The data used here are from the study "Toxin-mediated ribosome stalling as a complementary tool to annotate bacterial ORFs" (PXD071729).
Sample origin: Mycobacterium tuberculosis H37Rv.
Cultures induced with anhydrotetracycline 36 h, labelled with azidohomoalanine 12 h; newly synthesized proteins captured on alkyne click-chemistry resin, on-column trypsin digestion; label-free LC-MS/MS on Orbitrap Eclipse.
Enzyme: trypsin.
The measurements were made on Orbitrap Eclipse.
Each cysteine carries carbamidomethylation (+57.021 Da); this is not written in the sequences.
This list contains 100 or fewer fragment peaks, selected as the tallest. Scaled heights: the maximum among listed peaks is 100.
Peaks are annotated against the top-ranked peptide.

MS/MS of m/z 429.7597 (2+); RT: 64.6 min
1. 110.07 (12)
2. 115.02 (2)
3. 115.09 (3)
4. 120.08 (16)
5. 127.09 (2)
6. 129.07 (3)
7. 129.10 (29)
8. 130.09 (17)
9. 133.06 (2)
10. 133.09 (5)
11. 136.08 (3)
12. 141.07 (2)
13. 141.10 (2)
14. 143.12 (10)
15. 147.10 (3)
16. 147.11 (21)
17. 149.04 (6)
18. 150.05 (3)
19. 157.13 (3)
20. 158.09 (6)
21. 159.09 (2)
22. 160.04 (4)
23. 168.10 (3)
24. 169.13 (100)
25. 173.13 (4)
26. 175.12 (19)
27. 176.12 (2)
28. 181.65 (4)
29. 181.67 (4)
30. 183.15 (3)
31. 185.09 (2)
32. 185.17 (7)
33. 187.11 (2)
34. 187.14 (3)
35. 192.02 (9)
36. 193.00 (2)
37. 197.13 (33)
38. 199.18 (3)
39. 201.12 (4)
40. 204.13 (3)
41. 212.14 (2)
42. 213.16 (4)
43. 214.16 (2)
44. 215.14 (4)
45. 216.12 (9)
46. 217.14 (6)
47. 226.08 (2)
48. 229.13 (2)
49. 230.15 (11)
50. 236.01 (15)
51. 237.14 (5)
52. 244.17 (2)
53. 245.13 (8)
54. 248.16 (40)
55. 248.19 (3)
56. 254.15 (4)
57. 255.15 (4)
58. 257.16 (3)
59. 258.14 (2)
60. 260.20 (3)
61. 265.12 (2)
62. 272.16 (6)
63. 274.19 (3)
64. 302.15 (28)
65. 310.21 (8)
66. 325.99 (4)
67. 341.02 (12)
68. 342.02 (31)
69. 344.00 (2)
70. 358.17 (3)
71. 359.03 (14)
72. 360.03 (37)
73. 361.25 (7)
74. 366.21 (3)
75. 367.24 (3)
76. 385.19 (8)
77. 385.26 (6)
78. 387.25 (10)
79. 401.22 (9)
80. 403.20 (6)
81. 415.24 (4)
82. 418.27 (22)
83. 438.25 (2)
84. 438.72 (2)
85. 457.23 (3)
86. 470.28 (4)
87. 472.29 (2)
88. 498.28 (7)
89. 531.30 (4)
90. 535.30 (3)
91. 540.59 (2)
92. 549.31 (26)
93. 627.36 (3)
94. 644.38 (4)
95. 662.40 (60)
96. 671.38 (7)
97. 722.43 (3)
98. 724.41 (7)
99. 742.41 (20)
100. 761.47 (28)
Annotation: 147.11 -> y1 +K | 248.16 -> y2 +T | 361.25 -> y3 +I | 418.27 -> y4 +G | 549.31 -> y5 +M | 662.40 -> y6 +L | 761.47 -> y7 +V | 197.13 -> b2 +PV | 310.21 -> b3 +L | 498.28 -> b5 +MG | 129.10 -> y1-H2O | 130.09 -> y1-NH3 | 230.15 -> y2-H2O | 201.12 -> y4-NH3^2 | 531.30 -> y5-H2O | 644.38 -> y6-H2O | 169.13 -> a2 | 185.17 -> int. VL-CO | 187.14 -> int. IT-CO | 213.16 -> int. VL | 215.14 -> int. IT | 217.14 -> int. LM-CO | 245.13 -> int. LM | 254.15 -> int. GIT-H2O | 272.16 -> int. GIT | 302.15 -> int. LMG | 401.22 -> int. VLMG | 403.20 -> int. MGIT | 415.24 -> int. LMGI
Best hit: PVLMGITK
Probability: 0.99
Formula: C39H71N9O10S
Error: +0.4 ppm
Matched intensity: 56%
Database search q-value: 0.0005
Organism: Mycobacterium tuberculosis
Precursor neutral mass: 857.505 Da
Order not shown by the fragments: none